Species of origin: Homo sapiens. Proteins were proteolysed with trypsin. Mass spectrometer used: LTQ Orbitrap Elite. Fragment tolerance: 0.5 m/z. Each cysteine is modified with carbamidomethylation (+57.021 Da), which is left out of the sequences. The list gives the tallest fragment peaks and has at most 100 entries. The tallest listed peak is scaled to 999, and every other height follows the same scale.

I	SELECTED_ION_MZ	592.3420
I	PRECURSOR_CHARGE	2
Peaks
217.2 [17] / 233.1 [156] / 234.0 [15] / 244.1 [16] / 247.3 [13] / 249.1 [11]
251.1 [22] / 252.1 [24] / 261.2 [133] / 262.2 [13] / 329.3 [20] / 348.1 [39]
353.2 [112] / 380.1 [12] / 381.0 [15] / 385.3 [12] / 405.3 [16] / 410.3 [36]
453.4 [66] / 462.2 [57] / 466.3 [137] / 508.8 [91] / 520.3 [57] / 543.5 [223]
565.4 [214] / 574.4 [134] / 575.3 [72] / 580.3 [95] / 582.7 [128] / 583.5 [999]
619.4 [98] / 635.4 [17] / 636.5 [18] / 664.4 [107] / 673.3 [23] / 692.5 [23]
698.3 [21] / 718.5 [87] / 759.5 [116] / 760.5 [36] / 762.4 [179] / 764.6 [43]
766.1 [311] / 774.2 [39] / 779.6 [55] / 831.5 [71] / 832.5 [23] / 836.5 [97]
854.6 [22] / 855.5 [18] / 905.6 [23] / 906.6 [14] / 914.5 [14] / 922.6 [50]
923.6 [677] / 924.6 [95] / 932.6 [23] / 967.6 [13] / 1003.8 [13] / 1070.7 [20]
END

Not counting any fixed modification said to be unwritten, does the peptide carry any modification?
Yes. To report: a heavy SILAC label on R11.

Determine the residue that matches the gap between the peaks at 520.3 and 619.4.
Measured gap 99.1 versus residue mass 99.1: a match to valine (V).

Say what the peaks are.
233.1	a2
252.1	y2
261.2	b2
348.1	b3
353.2	y3
405.3	b4
453.4	y9-18^2
462.2	y9^2
466.3	y4
520.3	b5
565.4	y5
583.5	p-18^2
619.4	b6
664.4	y6
718.5	b7
762.4	y7-17
779.6	y7
831.5	b8
832.5	b8 isotope
836.5	y8
905.6	y9-18
923.6	y9
924.6	y9 isotope
932.6	b9
1070.7	y10

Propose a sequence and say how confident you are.
LFSGDVVLTAR(+6.02)
Confidence: 99%

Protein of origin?
Carbonyl reductase [NADPH] 1 (CBR1, P16152), residues 28 to 38.